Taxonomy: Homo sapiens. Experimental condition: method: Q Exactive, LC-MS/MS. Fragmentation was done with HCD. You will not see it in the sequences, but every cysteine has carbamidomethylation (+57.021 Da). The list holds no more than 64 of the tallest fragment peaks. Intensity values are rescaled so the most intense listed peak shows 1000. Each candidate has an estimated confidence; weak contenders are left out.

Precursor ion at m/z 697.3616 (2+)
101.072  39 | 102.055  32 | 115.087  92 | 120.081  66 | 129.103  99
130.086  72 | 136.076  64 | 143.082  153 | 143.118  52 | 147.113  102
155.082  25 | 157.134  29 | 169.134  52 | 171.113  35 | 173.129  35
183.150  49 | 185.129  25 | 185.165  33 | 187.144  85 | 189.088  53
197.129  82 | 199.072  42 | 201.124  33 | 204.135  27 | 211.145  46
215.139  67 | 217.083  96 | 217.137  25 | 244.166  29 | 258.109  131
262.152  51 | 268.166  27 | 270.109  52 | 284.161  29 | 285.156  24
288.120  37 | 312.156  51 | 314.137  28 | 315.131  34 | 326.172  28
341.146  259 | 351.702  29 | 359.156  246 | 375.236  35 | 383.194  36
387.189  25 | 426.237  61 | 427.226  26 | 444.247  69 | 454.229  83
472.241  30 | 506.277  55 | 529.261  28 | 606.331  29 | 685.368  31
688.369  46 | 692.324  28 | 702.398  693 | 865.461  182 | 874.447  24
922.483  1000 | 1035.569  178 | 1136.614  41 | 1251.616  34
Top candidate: AADTIGYPVMIRS
Confidence: near certain
Mods: none
Elemental formula: C61H100N16O19S
Precursor mass error: +1.1 ppm
Matched intensity: 77%
Bond coverage: 9 of 12
Protein match: Carbamoyl-phosphate synthase [ammonia], mitochondrial (CPS1, P31327)
Species: Homo sapiens
Observed mass: 1392.709 Da
Peak assignments: y2 (262.152), y3 (375.236), y4 (506.277), y6 (702.398), y6 2+ (351.702), y7 (865.461), y8 (922.483), y9 (1035.569), y10 (1136.614), b2 (143.082), b3 (258.109), b4 (359.156), b5 (472.241), b6 (529.261), b7 (692.324), y6-NH3 (685.368), b4-H2O (341.146), b5-H2O (454.229), a2 (115.087), a5 (444.247), int IG-CO (143.118), int PV-CO (169.134), int IG (171.113), int TI-CO (187.144), int DT-CO (189.088), int PV (197.129), int DT-H2O (199.072), int TI (215.139), int DT (217.083), int ADT-H2O (270.109), int ADT (288.120), int DTIG (387.189), imm Y (136.076)